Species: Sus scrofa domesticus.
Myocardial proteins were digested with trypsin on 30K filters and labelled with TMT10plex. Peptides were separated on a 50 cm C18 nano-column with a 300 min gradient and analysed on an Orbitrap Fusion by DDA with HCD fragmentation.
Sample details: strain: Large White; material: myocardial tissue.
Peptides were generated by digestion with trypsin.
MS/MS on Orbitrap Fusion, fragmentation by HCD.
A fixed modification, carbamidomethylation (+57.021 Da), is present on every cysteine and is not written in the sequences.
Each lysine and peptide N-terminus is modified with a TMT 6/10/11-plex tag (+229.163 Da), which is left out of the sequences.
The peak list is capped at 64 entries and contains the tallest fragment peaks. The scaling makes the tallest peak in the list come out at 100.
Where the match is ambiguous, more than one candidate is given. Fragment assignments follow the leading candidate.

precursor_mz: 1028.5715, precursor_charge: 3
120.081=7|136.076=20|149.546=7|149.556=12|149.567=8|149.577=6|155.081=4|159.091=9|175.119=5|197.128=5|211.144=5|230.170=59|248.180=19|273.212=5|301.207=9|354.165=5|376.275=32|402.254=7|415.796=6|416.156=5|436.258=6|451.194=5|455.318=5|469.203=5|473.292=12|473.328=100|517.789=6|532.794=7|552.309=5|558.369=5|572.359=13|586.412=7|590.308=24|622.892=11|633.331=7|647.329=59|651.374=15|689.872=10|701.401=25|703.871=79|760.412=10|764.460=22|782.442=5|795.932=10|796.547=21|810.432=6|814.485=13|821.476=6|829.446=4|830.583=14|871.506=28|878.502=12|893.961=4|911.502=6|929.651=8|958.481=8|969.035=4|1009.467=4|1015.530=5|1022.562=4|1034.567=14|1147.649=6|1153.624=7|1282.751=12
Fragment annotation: 376.275 y1, 473.328 y2, 830.583 y3, 415.796 y3^2+, 929.651 y4, 558.369 y5^2+, 622.892 y6^2+, 301.207 b1, 402.254 b2, 473.292 b3, 572.359 b4, 701.401 b5, 814.485 b6, 871.506 b7, 1034.567 b8, 1147.649 b9, 455.318 y2-H2O, 273.212 a1, 1022.562 precursor-NH3^3+, 120.081 immonium F, 136.076 immonium Y, 159.091 immonium W, 230.170 whole tag
Best match: ATAVELGYLTAEQFDEWVKPK as its M+1 isotope, probability 0.85; or anything else, probability 0.15
Modified residues: only the fixed ones | Calculated mass: 3081.6995 Da | Bond coverage: 15 of 20 | Residues whose order the peaks leave open: T10-D15